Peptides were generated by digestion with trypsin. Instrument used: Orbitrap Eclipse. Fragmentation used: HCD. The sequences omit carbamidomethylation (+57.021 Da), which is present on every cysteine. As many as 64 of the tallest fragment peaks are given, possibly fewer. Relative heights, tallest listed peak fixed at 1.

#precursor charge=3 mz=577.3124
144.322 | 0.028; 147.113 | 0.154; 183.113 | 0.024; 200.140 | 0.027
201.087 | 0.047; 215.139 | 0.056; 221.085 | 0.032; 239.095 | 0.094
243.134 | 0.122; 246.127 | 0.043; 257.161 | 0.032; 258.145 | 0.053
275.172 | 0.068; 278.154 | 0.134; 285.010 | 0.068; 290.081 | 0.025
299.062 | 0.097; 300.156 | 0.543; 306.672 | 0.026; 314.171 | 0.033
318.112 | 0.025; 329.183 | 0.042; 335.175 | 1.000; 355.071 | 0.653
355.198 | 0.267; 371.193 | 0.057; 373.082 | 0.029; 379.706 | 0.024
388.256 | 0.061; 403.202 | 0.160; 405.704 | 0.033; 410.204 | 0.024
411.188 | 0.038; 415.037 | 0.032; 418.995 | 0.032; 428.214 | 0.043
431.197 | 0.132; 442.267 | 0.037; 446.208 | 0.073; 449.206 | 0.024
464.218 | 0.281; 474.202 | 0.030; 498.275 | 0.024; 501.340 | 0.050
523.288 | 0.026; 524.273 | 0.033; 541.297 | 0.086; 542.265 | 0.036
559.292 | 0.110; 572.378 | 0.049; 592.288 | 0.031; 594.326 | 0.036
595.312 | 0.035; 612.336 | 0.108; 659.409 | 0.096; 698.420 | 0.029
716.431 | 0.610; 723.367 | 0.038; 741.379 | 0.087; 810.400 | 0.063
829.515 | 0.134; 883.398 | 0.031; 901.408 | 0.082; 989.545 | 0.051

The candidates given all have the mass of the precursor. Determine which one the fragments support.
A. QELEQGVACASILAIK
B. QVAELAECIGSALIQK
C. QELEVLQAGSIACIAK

Pick B, QVAELAECIGSALIQK. The number of matched b and y ions is 2 for A, 15 for B and 2 for C.

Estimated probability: 0.99
Fragment assignments: y1 (147.113), a2 (200.140), y2-H2O (257.161), y2-NH3 (258.145), y2 (275.172), internal-VAE (300.156), internal-AEL (314.171), internal-IGSA (329.183), y3 (388.256), b4-H2O (410.204), b4-NH3 (411.188), b4 (428.214), internal-LAEC (474.202), y4 (501.340), b5-H2O (523.288), b5-NH3 (524.273), b5 (541.297), y5 (572.378), b6-H2O (594.326), y11^2 (595.312), b6 (612.336), y6 (659.409), y7-H2O (698.420), y7 (716.431), b7-H2O (723.367), b7 (741.379), y8 (829.515), b8-H2O (883.398), b8 (901.408), y9 (989.545)